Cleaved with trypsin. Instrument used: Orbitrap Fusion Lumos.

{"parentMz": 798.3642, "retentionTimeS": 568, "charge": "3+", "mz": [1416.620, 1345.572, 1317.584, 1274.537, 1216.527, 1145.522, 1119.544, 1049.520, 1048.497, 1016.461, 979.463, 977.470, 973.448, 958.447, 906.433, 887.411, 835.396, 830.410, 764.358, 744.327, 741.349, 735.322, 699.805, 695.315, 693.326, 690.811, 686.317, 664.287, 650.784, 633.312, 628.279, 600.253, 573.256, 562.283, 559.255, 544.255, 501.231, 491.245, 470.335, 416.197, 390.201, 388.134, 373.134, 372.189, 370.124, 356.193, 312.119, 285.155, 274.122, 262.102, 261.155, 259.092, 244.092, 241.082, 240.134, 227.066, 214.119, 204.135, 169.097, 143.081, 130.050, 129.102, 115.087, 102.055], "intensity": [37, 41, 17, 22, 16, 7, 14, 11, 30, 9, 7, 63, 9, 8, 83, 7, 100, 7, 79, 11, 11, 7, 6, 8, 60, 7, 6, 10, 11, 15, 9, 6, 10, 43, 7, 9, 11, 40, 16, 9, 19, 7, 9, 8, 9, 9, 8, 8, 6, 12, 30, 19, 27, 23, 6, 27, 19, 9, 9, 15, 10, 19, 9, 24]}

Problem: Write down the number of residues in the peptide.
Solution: Peptide length = 23 residues.

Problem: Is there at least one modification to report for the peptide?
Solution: Yes, the following: acetylation on the N-terminus.

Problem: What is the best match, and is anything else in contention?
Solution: [+42.0106]-SDQKKEEEEEAAAAAAMATEGGK [confident, 99%]

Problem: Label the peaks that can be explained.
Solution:
204.135,y2
261.155,y3
390.201,y4
491.245,y5
562.283,y6
693.326,y7
764.358,y8
835.396,y9
906.433,y10
977.470,y11
1048.497,y12
1119.544,y13
130.050,b1
373.134,b3
501.231,b4
887.411,b7
1016.461,b8
573.256,b9^2
1274.537,b10
1345.572,b11
1416.620,b12
744.327,b13^2
129.102,y1-H2O
372.189,y4-H2O
227.066,b2-H2O
664.287,b11-H2O^2
699.805,b12-H2O^2
735.322,b13-H2O^2
102.055,a1
1317.584,a11
115.087,int. AA-CO
143.081,int. AA
214.119,int. AAA
241.082,int. EE-H2O
244.092,int. DQ
259.092,int. EE
274.122,int. AAM
285.155,int. AAAA
370.124,int. EEE-H2O
388.134,int. EEE